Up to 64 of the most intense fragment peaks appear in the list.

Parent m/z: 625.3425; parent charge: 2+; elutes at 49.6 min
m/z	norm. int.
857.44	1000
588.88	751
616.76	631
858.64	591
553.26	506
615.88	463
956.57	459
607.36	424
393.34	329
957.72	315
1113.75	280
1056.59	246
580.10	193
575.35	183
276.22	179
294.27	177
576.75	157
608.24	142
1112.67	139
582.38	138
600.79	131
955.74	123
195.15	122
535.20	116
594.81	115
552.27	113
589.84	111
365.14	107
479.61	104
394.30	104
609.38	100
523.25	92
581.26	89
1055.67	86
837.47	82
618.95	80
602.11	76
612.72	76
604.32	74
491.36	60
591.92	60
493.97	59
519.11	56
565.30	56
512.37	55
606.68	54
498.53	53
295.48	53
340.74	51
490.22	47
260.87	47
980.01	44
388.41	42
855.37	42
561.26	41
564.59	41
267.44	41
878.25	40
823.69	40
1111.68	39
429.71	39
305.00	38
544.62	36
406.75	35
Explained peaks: 857.44: y7, 616.76: precursor-H2O++, 858.64: y7 13C, 956.57: y8, 393.34: b4, 957.72: y8 13C, 276.22: b3-H2O, 294.27: b3 or y2-H2O, 1112.67: y10, 195.15: b2, 394.30: b4 13C, 1055.67: y9, 490.22: b5
First choice: HGVVPLATYMR(+6.02) (confidence 0.99)
Mods: a heavy SILAC label on R11
Molecular formula: C50[13C]6H90N16O14S
Explained intensity: 40%
Backbone bonds with an ion: 5 of 10
Taxon: Mus musculus
Precursor neutral mass: 1248.670 Da

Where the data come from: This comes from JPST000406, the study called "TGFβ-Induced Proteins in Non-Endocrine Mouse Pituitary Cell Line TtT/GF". Sample organism: Mus musculus. The peptides result from digestion with trypsin. Data were collected on LTQ Orbitrap. Fragment masses are of low resolution, good to about 0.5 m/z.